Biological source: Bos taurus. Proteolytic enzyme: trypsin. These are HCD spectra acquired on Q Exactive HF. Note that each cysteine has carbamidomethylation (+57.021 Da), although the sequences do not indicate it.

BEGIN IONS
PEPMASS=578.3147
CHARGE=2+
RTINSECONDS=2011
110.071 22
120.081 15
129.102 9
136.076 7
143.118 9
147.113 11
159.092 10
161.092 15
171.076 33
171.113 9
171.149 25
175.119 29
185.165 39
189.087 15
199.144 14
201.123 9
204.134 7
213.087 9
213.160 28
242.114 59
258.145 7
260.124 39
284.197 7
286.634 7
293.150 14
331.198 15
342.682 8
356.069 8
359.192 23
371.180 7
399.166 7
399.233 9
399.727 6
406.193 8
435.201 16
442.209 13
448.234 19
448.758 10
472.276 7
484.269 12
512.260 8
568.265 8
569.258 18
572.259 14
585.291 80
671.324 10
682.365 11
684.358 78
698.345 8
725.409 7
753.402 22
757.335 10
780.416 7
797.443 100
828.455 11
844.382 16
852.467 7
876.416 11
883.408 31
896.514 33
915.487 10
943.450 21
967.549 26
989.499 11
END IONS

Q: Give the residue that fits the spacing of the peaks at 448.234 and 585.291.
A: The gap comes to 137.057. The residue that fits is histidine (H), residue mass 137.059.

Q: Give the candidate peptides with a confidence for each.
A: TSAVLVHCLR
Estimated confidence: 99%

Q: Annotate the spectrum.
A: {"H immonium": 110.071, "int. AV-CO": 143.118, "a2": 161.092, "b2-H2O": 171.076, "int. AV": 171.113, "y1": 175.119, "int. VL-CO": 185.165, "b2": 189.087, "int. VL": 213.160, "b3-H2O": 242.114, "int. SAV": 258.145, "b3": 260.124, "int. AVL": 284.197, "a4": 331.198, "y5^2+": 342.682, "b4": 359.192, "y3": 448.234, "y7^2+": 448.758, "b5": 472.276, "y4-NH3": 568.265, "y4": 585.291, "y5": 684.358, "y6-NH3": 780.416, "y6": 797.443, "y7": 896.514, "y8": 967.549}

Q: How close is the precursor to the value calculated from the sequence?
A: Using the theoretical m/z of 578.3188, one obtains an error of -7.1 ppm.

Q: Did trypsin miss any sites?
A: Zero.

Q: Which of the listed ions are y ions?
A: y1, y3, y4, y5, y6, y7 and y8.